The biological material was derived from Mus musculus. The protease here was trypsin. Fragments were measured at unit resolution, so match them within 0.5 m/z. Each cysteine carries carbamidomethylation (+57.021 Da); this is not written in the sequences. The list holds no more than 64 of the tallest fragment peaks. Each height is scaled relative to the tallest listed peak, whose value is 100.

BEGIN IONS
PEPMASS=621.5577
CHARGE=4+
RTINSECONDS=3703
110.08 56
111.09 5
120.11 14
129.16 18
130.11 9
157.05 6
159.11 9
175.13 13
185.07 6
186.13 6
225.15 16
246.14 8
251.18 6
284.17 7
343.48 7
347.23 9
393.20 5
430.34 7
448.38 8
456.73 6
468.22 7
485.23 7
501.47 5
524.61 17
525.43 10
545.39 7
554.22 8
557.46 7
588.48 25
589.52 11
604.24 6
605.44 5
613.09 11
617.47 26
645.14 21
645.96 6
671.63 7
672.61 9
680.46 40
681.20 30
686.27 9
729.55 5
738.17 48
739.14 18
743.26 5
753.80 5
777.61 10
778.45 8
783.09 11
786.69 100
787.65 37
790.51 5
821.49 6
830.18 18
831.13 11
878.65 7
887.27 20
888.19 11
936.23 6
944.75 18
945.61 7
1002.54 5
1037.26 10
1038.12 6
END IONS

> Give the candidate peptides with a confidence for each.
HSWGKDNSPDALSSWEELLRR
Confidence: 99%

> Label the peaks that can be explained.
175.13	y1
557.46	y4
686.27	y5
501.47	y7^2
588.48	y9^2
645.14	y10^2
680.46	y11^2
738.17	y12^2
786.69	y13^2
830.18	y14^2
887.27	y15^2
944.75	y16^2
1037.26	y18^2
783.09	y20^3
225.15	b2
468.22	b4
456.73	b8^2
777.61	y13-18^2
393.20	b3-18
110.08	immonium H
159.11	immonium W

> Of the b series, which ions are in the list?
b2, b4 and b8.

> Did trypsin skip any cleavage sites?
Uncut after K5 and R20; total 2.

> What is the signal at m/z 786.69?
You are looking at y13^2 at m/z 786.69, which corresponds to the last 13 residues (PDALSSWEELLRR), charge 2+.

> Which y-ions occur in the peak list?
y1, y4, y5, y7, y9, y10, y11, y12, y13, y14, y15, y16, y18 and y20.